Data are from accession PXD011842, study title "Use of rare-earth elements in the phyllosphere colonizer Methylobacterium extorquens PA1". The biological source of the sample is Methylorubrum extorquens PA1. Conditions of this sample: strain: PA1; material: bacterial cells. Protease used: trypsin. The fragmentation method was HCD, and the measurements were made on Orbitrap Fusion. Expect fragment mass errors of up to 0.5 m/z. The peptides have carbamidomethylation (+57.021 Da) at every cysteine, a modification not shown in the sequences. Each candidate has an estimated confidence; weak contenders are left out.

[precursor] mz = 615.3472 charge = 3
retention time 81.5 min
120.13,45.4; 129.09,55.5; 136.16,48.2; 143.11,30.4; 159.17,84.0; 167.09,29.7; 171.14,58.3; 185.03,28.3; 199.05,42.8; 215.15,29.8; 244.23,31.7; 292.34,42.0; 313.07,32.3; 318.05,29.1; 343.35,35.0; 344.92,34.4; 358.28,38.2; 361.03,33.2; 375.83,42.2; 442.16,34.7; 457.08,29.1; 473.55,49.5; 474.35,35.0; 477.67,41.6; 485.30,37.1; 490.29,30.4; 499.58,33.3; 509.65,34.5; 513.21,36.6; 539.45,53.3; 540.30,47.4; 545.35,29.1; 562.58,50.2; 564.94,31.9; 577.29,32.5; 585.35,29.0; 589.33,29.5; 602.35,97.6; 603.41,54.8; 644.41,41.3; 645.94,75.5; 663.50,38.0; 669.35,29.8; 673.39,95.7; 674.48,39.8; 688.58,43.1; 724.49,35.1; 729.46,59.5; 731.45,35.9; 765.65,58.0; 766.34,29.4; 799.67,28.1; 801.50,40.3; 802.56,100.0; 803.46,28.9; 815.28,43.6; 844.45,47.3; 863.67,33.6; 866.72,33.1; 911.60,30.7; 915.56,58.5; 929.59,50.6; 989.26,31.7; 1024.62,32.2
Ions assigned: 474.35 y4, 602.35 y5 +Q, 673.39 y6 +A, 802.56 y7 +E, 915.56 y8 +L, 766.34 y13++, 589.33 b5, 344.92 b6++ +V, 801.50 b7 +L, 929.59 b8 +Q, 585.35 y5-NH3, 171.14 a2, 120.13 imm. F, 674.48 y6 13C, 803.46 y7 13C
Best match: VVDKFVLQLEAQLADR [99%]
Modifications: none
Elemental formula: C83H138N22O25
Explained intensity: 28%
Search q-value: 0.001
Measured neutral mass: 1843.020 Da